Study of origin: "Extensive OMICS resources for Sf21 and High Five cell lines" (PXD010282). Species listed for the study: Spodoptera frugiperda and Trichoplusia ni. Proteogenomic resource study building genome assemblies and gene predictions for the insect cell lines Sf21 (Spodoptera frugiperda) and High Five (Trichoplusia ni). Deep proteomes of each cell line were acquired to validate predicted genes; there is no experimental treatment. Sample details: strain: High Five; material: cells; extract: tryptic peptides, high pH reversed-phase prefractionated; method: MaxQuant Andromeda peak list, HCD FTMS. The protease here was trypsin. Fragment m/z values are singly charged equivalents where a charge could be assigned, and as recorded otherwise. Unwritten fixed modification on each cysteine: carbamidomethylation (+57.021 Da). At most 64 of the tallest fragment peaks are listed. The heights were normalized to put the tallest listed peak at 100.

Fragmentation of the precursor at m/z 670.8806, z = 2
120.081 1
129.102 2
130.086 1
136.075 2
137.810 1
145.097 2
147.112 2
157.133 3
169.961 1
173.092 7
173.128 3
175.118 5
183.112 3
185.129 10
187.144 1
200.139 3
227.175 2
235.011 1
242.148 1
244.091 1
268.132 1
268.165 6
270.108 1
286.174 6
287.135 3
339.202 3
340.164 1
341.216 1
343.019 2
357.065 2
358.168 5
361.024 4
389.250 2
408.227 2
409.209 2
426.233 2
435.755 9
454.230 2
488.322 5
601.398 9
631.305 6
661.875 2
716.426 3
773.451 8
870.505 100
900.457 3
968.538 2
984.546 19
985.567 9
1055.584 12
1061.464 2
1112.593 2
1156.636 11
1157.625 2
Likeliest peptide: IATANPGDIVTLR, very high, 99%
Elemental formula: C58H101N17O19
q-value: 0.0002
Organism: Trichoplusia ni
Fragment ions: 175.118 y1+ | 389.250 y3+ | 488.322 y4+ | 601.398 y5+ | 716.426 y6+ | 773.451 y7+ | 870.505 y8+ | 435.755 y8++ | 984.546 y9+ | 1055.584 y10+ | 1156.636 y11+ | 185.129 b2+ | 286.174 b3+ | 268.165 b3-H2O+ | 339.202 b4-H2O+ | 454.230 b5-NH3+ | 157.133 a2+ | 661.875 prec-H2O++ | 145.097 internal AT-CO | 173.092 internal AT | 270.108 internal PGD | 287.135 internal TAN | 340.164 internal ANPG | 358.168 internal ATAN